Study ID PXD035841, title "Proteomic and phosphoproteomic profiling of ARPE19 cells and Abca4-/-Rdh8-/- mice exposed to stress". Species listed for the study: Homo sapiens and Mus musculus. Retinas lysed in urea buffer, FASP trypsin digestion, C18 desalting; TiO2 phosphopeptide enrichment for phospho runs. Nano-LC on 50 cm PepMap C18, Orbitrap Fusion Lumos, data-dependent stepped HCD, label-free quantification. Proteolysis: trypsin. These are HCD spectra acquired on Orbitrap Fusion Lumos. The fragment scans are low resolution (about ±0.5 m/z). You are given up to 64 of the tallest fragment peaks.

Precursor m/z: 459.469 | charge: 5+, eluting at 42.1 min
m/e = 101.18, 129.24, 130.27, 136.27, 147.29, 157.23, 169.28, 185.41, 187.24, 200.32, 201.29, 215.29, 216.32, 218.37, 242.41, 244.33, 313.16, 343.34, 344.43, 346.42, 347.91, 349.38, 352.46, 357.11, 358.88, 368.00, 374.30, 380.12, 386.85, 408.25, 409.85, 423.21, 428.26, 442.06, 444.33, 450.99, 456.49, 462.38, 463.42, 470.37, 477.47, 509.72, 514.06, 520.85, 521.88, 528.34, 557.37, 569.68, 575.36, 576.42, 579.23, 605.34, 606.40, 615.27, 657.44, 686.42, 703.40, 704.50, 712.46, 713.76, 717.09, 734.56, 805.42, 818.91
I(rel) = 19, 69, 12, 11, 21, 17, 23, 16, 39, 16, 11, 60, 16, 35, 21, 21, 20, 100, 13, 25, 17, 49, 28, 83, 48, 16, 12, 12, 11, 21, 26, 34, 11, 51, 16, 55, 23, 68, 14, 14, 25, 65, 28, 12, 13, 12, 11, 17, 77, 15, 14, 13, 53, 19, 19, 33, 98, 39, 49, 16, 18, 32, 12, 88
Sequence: LKPPTLIHGQAPSAGLPSQKPR [0.99]
Mods: none; Theoretical neutral mass: 2292.3066 Da; Explained intensity: 10%; Protein match: Ran-binding protein 3 (Ranbp3, Q9CT10); Residues the ladder does not order: L1-H8, G9-Q10, A14-L16, Q19-R22
Marked peaks:
y4	528.34
y5	615.27
y6	712.46
y9++	477.47
y10++	520.85
y12++	605.34
b8++	450.99
b11++	579.23